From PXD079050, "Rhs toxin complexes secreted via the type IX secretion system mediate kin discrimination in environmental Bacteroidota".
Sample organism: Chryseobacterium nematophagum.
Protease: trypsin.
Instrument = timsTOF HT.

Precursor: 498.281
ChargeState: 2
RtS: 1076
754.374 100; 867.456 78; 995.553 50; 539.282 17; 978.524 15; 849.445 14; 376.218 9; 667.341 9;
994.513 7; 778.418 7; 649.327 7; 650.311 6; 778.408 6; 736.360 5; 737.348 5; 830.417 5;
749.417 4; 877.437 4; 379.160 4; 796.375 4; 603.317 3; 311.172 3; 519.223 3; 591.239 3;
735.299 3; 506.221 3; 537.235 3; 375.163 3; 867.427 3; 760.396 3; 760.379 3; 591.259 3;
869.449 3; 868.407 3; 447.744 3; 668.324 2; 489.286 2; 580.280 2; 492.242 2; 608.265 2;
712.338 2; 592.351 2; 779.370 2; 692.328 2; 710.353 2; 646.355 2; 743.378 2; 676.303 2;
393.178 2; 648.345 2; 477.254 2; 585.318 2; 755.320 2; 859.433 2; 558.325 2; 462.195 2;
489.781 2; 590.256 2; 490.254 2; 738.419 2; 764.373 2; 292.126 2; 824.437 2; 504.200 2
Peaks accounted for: 376.218 -> y4 | 379.160 -> internal-SQY | 393.178 -> internal-QYT | 492.242 -> internal-LSQY | 539.282 -> y5 | 603.317 -> b5-NH3 | 649.327 -> y6-H2O | 650.311 -> y6-NH3 | 667.341 -> y6 | 736.360 -> y7-H2O | 737.348 -> y7-NH3 | 754.374 -> y7 | 760.396 -> b7-H2O | 778.408 -> b7 | 849.445 -> b8 | 867.456 -> y8 | 995.553 -> precursor
Proposed peptide: KLSQYTGAK - 99%
PTMs: none; Calculated mass: 994.5447 Da; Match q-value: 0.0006; Precursor neutral mass: 994.547 Da